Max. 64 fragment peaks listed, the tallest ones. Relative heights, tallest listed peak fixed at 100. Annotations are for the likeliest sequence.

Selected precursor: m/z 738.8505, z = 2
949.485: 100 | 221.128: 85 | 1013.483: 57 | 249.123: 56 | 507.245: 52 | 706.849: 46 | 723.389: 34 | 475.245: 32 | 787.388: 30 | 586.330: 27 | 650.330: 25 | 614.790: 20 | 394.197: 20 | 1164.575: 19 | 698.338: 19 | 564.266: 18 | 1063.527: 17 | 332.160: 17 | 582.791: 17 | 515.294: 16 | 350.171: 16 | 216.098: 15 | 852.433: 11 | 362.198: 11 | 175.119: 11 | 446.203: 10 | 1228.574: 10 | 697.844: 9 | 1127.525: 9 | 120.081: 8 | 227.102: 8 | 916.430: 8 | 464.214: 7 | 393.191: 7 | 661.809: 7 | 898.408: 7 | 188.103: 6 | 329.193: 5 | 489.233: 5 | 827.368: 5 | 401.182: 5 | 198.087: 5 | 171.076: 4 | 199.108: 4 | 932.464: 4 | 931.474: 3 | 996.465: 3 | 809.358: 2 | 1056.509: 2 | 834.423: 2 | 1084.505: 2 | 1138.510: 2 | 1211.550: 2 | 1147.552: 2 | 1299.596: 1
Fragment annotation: 949.485 -> y9-CH4SO, 221.128 -> a2, 1013.483 -> y9, 249.123 -> b2, 507.245 -> y9²⁺, 706.849 -> precursor-CH4SO²⁺, 723.389 -> y7-CH4SO, 475.245 -> y9-CH4SO²⁺, 787.388 -> y7, 586.330 -> y6-CH4SO, 650.330 -> y6, 614.790 -> y11²⁺, 394.197 -> y7²⁺, 1164.575 -> y11-CH4SO, 564.266 -> y10²⁺, 1063.527 -> y10-CH4SO, 332.160 -> b3-H2O, 582.791 -> y11-CH4SO²⁺, 515.294 -> y5-CH4SO, 350.171 -> b3, 216.098 -> internal TN, 852.433 -> y8-CH4SO, 362.198 -> y7-CH4SO²⁺, 175.119 -> y1, 446.203 -> b4-H2O, 1228.574 -> y11, 1127.525 -> y10, 120.081 -> Imm-F, 227.102 -> internal PE, 916.430 -> y8, 464.214 -> b4, 393.191 -> y3, 898.408 -> b8, 188.103 -> internal TN-CO, 329.193 -> y3-CH4SO, 827.368 -> b7, 198.087 -> internal TN-H2O, 199.108 -> internal PE-CO, 996.465 -> y9-NH3, 809.358 -> b7-H2O, 1056.509 -> a10, 1084.505 -> b10, 1138.510 -> b11-NH3, 1211.550 -> y11-NH3
Shortlist:
1. TFTNPEHASVAM[Oxidation]R (confidence 0.99)
Modifications: oxidation on M12 | Elemental formula: C62H97N19O21S | Calculated mass: 1475.6827 Da | Cleavages seen: 9 of 12 | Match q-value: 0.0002 | Protein match: RNA-binding protein 3 (RBM3, P98179) | Precursor neutral mass: 1475.686 Da | Cleavage: one end was not made by the enzyme

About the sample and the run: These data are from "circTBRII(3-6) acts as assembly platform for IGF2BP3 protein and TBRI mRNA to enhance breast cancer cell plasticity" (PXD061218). The biological material was derived from Homo sapiens. Sample details: strain: MDA-MB-231; material: cell lysate; extract: RNA pull-down with biotinylated antisense probe, on-bead tryptic digest. The protease here was trypsin. Mass spectrometer: Orbitrap Exploris 480. Fragmentation method: HCD.